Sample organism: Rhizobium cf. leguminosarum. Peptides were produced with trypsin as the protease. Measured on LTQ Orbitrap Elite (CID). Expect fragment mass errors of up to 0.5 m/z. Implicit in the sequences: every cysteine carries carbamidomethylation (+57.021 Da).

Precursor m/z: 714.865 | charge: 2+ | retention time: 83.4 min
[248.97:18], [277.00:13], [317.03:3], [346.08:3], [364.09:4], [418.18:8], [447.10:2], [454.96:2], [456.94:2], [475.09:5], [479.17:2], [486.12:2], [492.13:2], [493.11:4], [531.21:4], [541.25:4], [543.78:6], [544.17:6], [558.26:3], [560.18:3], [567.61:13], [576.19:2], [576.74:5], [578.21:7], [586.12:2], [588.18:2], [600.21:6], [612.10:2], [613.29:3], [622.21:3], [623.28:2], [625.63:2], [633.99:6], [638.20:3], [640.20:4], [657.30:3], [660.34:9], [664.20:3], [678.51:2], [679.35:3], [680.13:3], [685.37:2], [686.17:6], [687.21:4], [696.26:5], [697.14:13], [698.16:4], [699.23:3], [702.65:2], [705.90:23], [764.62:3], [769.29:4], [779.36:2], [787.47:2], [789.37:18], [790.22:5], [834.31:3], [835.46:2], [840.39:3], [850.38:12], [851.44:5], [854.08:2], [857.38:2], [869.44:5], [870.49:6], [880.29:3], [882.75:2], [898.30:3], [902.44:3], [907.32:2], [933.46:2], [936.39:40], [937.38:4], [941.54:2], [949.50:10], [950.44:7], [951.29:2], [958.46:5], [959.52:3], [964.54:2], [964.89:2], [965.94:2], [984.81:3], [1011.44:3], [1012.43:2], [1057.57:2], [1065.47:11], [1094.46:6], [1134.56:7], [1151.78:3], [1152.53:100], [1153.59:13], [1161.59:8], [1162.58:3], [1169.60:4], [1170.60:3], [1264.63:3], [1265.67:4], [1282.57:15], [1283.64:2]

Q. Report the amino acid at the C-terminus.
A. That is lysine (K).

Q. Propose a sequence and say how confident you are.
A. YLSEFEELTGIK - 99%

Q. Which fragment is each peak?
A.
y4	418.18
y5	531.21
y6	660.34
y7	789.37
y8	936.39
y9	1065.47
y10	1152.53
y11	1265.67
b2	277.00
b3	364.09
b4	493.11
b5	640.20
b6	769.29
b7	898.30
b8	1011.44
b10	1169.60
b11	1282.57
y10-H2O	1134.56
b3-H2O	346.08
b4-H2O	475.09
b5-H2O	622.21
b7-H2O	880.29
b9-H2O	1094.46
b11-H2O	1264.63
a2	248.97
prec-H2O²⁺	705.90
y7 13C	790.22
y8 13C	937.38
b8 13C	1012.43
y10 13C	1153.59
b10 13C	1170.60
b11 13C	1283.64

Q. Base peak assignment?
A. m/z 1152.53 is assigned as y10, that is, the last 10 residues (SEFEELTGIK), charge 1+.

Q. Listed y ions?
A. y4, y5, y6, y7, y8, y9, y10 and y11.

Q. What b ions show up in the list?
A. b2, b3, b4, b5, b6, b7, b8, b10 and b11.